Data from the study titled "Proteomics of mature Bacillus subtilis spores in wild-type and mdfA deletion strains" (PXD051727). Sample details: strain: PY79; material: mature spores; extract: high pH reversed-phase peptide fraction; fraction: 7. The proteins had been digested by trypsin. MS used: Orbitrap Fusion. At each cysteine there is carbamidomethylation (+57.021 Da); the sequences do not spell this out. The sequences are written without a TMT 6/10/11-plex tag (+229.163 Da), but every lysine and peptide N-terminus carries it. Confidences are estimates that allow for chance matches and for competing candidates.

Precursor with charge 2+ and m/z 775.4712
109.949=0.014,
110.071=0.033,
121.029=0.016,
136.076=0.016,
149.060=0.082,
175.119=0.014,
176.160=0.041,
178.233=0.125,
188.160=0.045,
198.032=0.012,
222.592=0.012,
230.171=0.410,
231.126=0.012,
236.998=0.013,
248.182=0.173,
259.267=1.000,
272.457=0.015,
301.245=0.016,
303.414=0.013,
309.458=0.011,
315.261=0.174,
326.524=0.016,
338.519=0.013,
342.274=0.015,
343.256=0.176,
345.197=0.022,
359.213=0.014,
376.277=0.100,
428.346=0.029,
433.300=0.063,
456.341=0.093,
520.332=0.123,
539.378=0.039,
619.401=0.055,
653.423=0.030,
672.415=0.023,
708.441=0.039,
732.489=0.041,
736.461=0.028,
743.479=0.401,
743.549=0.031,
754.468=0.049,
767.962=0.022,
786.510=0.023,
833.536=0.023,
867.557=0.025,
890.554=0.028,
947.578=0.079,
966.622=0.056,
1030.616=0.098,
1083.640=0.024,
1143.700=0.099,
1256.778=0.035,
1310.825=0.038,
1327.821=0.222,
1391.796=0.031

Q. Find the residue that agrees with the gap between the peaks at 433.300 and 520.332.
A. The difference is 87.032, which corresponds to serine (S), residue mass 87.032.

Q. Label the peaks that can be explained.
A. 376.28 = y1 +K, 433.30 = y2 +G, 520.33 = y3 +S, 619.40 = y4 +V, 732.49 = y5 +L, 833.54 = y6 +T, 890.55 = y7 +G, 947.58 = y8 +G, 343.26 = b1 +I, 456.34 = b2 +L, 1030.62 = b8, 1143.70 = y10-CH4SO, 539.38 = b3-CH4SO, 653.42 = b5-CH4SO, 754.47 = b6-CH4SO, 867.56 = b7-CH4SO, 966.62 = b8-CH4SO, 315.26 = a1, 428.35 = a2, 743.48 = p-CH4SO++, 230.17 = tag ion

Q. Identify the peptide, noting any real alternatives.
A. ILM[Oxidation]GGTLVSGK
Match probability: 99%
Competing matches: -

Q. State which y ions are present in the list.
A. y1, y2, y3, y4, y5, y6, y7 and y8.

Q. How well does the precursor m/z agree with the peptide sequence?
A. Taking 775.4730 as the calculated m/z, the error equals -2.4 ppm.

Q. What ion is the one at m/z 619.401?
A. Identity of m/z 619.401: y4 - the last 4 residues (VSGK), charge 1+.